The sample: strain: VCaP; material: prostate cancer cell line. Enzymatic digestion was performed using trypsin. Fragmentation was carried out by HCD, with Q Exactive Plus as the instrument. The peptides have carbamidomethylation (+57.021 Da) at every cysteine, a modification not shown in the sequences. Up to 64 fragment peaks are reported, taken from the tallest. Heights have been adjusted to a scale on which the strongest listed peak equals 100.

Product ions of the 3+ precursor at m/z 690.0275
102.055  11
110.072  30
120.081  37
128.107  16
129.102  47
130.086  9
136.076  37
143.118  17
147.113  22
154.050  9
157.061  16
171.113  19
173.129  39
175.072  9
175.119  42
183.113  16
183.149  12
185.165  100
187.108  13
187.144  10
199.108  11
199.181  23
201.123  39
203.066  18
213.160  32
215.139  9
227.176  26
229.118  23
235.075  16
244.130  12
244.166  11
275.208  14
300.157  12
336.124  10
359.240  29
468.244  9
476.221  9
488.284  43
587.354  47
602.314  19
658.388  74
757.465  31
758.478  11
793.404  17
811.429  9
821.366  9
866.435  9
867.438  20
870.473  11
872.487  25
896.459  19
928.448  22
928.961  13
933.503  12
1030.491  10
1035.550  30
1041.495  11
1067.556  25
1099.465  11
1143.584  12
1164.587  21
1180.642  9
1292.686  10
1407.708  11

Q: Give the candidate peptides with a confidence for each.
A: IVSM[Oxidation]TLDKEYDVAVEAIR
ID confidence: 99%

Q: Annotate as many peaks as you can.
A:
imm E	102.055
imm Y	136.076
internal-VA-CO	143.118
internal-VA	171.113
y1	175.119
a2	185.165
internal-VS	187.108
internal-TL-CO	187.144
b2	213.160
internal-TL	215.139
internal-LD	229.118
internal-SM[Oxidation]	235.075
internal-DK	244.130
internal-AVE	300.157
internal-SM[Oxidation]T	336.124
y3	359.240
y4	488.284
y5	587.354
y6	658.388
y7	757.465
y14++	811.429
y8	872.487
y16-CH4SO++	896.459
y16++	928.448
y9	1035.550
y10	1164.587
y11	1292.686
y12	1407.708
Likely co-fragmented peptide: VTEGLVDVILYHQPDDKK, charge 3, m/z 690.37; its peaks: y1 147.113, b2 201.123, y2 275.208, y5 602.314, y7 867.438, y8 1030.491, y9 1143.584